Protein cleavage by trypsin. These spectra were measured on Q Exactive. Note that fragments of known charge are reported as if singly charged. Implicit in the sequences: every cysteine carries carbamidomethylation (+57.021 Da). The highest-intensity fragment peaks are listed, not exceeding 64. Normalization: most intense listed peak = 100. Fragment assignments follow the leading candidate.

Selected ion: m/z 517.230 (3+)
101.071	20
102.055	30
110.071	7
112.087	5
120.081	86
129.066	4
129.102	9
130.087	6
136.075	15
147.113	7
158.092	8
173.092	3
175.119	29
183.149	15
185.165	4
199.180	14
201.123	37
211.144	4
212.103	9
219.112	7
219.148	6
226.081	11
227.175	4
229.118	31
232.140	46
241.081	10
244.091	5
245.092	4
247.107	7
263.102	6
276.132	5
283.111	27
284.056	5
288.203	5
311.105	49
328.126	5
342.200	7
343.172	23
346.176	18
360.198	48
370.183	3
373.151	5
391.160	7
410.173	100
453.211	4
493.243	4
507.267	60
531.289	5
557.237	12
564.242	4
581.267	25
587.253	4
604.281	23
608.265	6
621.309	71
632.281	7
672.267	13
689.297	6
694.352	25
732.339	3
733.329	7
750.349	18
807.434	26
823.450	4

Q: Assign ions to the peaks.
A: 175.119 = y(1); 232.140 = y(2); 360.198 = y(3); 507.267 = y(4); 621.309 = y(5); 750.349 = y(6); 311.105 = b(2); 410.173 = b(3); 557.237 = b(4); 672.267 = b(5); 158.092 = y(1)-NH3; 343.172 = y(3)-NH3; 604.281 = y(5)-NH3; 732.339 = y(6)-H2O; 733.329 = y(6)-NH3; 247.107 = b(2)-CH4SO; 346.176 = b(3)-CH4SO; 493.243 = b(4)-CH4SO; 608.265 = b(5)-CH4SO; 283.111 = a(2); 244.091 = int DQ; 263.102 = int FD; 276.132 = int FQ; 391.160 = int FDQ; 101.071 = Imm-Q; 102.055 = Imm-E; 112.087 = Imm-R-NH3; 120.081 = Imm-F; 136.075 = Imm-Y

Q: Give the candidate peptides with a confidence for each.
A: M[Oxidation]YVFDQENFQGR, confident

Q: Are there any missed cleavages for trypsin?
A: No missed sites.

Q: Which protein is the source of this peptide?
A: Crystallin, beta B1,-like 2 (crybb1l2, A7E2K5), residues 34 to 45; the same sequence is also encoded elsewhere (other genes: 1).